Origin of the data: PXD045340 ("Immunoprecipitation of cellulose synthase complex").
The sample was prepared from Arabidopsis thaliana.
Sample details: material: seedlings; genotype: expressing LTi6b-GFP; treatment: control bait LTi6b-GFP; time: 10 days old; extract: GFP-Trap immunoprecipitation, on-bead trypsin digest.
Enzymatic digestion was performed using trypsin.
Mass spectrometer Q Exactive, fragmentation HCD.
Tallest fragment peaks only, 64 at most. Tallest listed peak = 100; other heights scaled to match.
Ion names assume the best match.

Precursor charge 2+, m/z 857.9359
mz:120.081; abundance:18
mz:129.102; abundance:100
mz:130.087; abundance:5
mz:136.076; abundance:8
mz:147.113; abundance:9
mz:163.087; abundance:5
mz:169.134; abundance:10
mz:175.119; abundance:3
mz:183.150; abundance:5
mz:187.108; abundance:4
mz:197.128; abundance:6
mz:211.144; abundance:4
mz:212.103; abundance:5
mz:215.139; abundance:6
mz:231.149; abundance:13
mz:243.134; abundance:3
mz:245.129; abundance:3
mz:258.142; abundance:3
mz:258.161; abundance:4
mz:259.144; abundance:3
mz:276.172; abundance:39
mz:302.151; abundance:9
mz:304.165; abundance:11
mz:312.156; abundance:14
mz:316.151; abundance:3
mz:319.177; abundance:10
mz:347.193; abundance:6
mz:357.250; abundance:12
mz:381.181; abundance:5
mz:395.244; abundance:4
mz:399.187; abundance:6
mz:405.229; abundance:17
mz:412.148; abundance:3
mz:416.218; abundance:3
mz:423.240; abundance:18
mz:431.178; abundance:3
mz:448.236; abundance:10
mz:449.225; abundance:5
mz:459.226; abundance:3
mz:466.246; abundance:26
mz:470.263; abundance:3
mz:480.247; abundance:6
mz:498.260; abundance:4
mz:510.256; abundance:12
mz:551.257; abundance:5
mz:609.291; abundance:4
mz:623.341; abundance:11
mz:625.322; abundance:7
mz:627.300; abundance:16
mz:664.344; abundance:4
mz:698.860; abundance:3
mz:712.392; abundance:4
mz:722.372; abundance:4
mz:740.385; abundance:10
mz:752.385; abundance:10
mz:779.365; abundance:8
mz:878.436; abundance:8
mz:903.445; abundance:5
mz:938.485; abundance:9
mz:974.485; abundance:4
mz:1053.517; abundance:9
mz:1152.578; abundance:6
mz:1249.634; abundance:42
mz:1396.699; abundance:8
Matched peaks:
| m/z | ion |
|---|---|
| 147.113 | y1+ |
| 347.193 | y3+ |
| 510.256 | y4+ |
| 623.341 | y5+ |
| 752.385 | y6+ |
| 938.485 | y8+ |
| 1053.517 | y9+ |
| 1152.578 | y10+ |
| 1249.634 | y11+ |
| 625.322 | y11++ |
| 1396.699 | y12+ |
| 698.860 | y12++ |
| 319.177 | b2+ |
| 466.246 | b3+ |
| 129.102 | y1-H2O+ |
| 130.087 | y1-NH3+ |
| 258.142 | y2-H2O+ |
| 302.151 | b2-NH3+ |
| 448.236 | b3-H2O+ |
| 163.087 | a1+ |
| 312.156 | internal PVD |
| 316.151 | internal SVE |
| 399.187 | internal PVDS |
| 431.178 | internal DSVE |
| 459.226 | internal FPVD |
| 498.260 | internal PVDSV |
| 627.300 | internal PVDSVE |
| 120.081 | immonium F |
| 136.076 | immonium Y |
Best candidate: [+43.0058]-FKFPVDSVELYAEK
ID confidence: 0.80
Not ruled out: FK[+43.0058]FPVDSVELYAEK [0.05]
Observed mass: 1713.857 Da